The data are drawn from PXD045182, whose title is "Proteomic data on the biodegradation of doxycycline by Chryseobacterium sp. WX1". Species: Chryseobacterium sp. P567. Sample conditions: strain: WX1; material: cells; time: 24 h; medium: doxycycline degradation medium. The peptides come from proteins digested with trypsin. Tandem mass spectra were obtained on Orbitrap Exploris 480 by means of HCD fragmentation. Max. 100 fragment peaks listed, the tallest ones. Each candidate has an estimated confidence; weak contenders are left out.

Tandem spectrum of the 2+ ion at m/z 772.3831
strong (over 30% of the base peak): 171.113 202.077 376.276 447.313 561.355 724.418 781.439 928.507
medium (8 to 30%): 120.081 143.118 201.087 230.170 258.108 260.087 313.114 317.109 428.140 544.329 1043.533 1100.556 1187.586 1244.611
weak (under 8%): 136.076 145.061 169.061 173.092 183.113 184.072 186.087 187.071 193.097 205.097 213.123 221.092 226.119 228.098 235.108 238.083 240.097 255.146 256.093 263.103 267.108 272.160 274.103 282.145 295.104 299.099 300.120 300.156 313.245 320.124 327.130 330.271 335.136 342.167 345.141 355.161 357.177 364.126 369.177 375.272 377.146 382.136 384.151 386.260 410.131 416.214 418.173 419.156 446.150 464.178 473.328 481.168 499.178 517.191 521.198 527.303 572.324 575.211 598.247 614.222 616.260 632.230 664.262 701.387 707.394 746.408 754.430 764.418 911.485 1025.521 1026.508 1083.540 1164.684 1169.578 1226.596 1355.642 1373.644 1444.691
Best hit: VAEGSGDFGYNAK(tmt) 99%
Chemical formula: C65[13C]4H103N16[15N]O23
Monoisotopic mass: 1542.7517 Da
Precursor mass error: -0.1 ppm
Bonds covered: 12 of 12
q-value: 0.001
Order not fixed by the main ion series: none
What each peak is: {"y5": 781.439, "y3": 561.355, "y6": 928.507, "y1": 376.276, "y2": 447.313, "b2": 171.113, "y4": 724.418, "a2": 143.118, "y8": 1100.556, "whole tag": 230.170, "y10": 1244.611, "y7": 1043.533, "internal-AE": 201.087, "F immonium": 120.081, "internal-SGD": 260.087, "internal-GSGD": 317.109, "y9": 1187.586, "internal-AEG": 258.108, "y3-NH3": 544.329, "internal-GS": 145.061, "b3": 300.156, "internal-EGS-H2O": 256.093, "Y immonium": 136.076, "y5-NH3": 764.418, "y11": 1373.644, "internal-AE-CO": 173.092, "internal-EG": 187.071, "b7": 616.260, "internal-GDF": 320.124, "internal-DF-CO": 235.108, "internal-AEGS": 345.141, "internal-EG-H2O": 169.061, "y6-NH3": 911.485, "y11-H2O": 1355.642, "internal-EGS": 274.103, "internal-GDFG": 377.146, "y12": 1444.691, "internal-GY-CO": 193.097, "internal-NA": 186.087, "y10-H2O": 1226.596, "y4-NH3": 707.394, "internal-DF": 263.103, "b7-H2O": 598.247, "b4": 357.177, "b3-H2O": 282.145, "y8-NH3": 1083.540, "internal-GYN": 335.136, "internal-AEG-H2O": 240.097, "y7-NH3": 1026.508, "y9-H2O": 1169.578, "internal-FG": 205.097, "y7-H2O": 1025.521, "internal-GY": 221.092, "a3": 272.160}